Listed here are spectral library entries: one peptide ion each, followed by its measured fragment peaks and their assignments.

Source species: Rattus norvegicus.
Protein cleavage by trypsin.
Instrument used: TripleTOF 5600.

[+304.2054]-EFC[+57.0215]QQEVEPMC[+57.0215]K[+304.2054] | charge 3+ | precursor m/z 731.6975
    101.068 : 5.0
    102.057 : 5.0
    133.042 : 8.6 [immonium C(cam)]
    141.094 : 5.9
    143.104 : 10.9
    145.100 : 6.3
    147.107 : 7.2
    153.103 : 10.0
    201.106 : 16.7 [internal-PM-CO]
    201.180 : 29.9
    203.182 : 9.5
    215.118 : 5.9
    219.196 : 15.1
    221.193 : 5.9
    229.101 : 7.3 [internal-PM]
    229.118 : 5.4 [internal-EV]
    240.095 : 5.8 [internal-QE-H2O]
    241.081 : 8.1
    257.119 : 6.3
    258.107 : 9.9 [internal-QE]
    289.096 : 15.4 [internal-C[+57.0215]Q]
    289.162 : 6.8
    305.212 : 16.3 [whole tag]
    328.130 : 6.4
    340.137 : 5.9
    357.173 : 7.0 [internal-QEV]
    369.145 : 5.9
    389.125 : 5.2
    393.162 : 7.3
    406.267 : 5.9 [a1]
    418.292 : 11.4
    420.223 : 7.4 [y4 2+]
    434.253 : 100.0 [b1]
    451.313 : 27.6 [y1]
    546.197 : 5.6 [internal-C[+57.0215]QQE]
    553.306 : 5.4
    553.331 : 11.9 [a2]
    563.763 : 6.4
    581.307 : 22.8
    581.327 : 24.1 [b2]
    598.343 : 6.3
    611.339 : 24.0 [y2]
    637.379 : 5.6
    650.332 : 10.1
    650.358 : 8.7
    713.355 : 8.6 [a3]
    741.339 : 21.7
    741.377 : 15.3
    742.396 : 6.4 [y3]
    758.387 : 5.9
    839.431 : 51.5 [y4]
    839.471 : 7.2
    841.416 : 7.3 [a4]
    869.393 : 9.5
    869.420 : 9.9 [b4]
    886.449 : 5.1
    969.478 : 5.9 [a5]
    997.418 : 6.3
    997.472 : 6.8 [b5]
    1109.472 : 7.2 [b6-NH3]
    1126.482 : 14.1
    1126.512 : 10.4 [b6]
    1126.543 : 8.1
    1225.584 : 5.6 [b7]
ID confidence: 99%

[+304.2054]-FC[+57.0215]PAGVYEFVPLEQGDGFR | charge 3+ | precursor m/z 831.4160
    136.077 : 71.0 [immonium Y]
    141.100 : 21.8
    159.100 : 10.4
    175.121 : 19.8 [y1]
    177.102 : 16.1
    183.147 : 41.8
    201.180 : 26.6
    203.182 : 10.5
    211.146 : 29.4
    219.195 : 11.8
    226.114 : 17.0
    240.098 : 11.5
    243.125 : 11.5
    265.118 : 18.0 [internal-YE-CO]
    284.103 : 12.0
    293.112 : 36.1 [internal-YE]
    304.228 : 16.3
    305.215 : 14.5
    329.127 : 10.6 [internal-C[+57.0215]PA]
    344.178 : 13.6
    379.205 : 96.4 [y3]
    379.225 : 29.8
    404.274 : 10.5
    419.218 : 19.4
    424.279 : 20.0 [a1]
    440.190 : 10.3
    451.324 : 11.5
    452.277 : 69.3 [b1]
    452.302 : 13.3
    521.286 : 32.2
    521.317 : 16.2
    551.253 : 17.0 [y5]
    574.346 : 10.5
    583.276 : 13.2
    584.310 : 15.2 [a2]
    584.334 : 12.4
    612.300 : 64.4 [b2]
    612.335 : 15.5
    679.276 : 12.3
    679.313 : 17.0 [y6]
    709.365 : 11.5 [b3]
    780.410 : 10.4 [b4]
    809.369 : 10.5
    837.384 : 24.7
    837.421 : 75.0 [b5]
    837.464 : 11.3
    908.466 : 13.7
    908.484 : 10.4
    908.510 : 17.3
    921.430 : 13.7 [y8]
    936.442 : 19.8
    936.478 : 64.5 [b6]
    936.514 : 43.7
    1018.438 : 24.9
    1018.470 : 100.0
    1018.495 : 73.3 [y9]
    1018.527 : 62.0
    1099.550 : 12.4 [b7]
    1117.540 : 10.5
    1228.535 : 10.4
    1228.584 : 10.4 [b8]
    1228.627 : 16.0
    1229.608 : 13.4
    1264.630 : 13.4 [y11]
ID confidence: 99%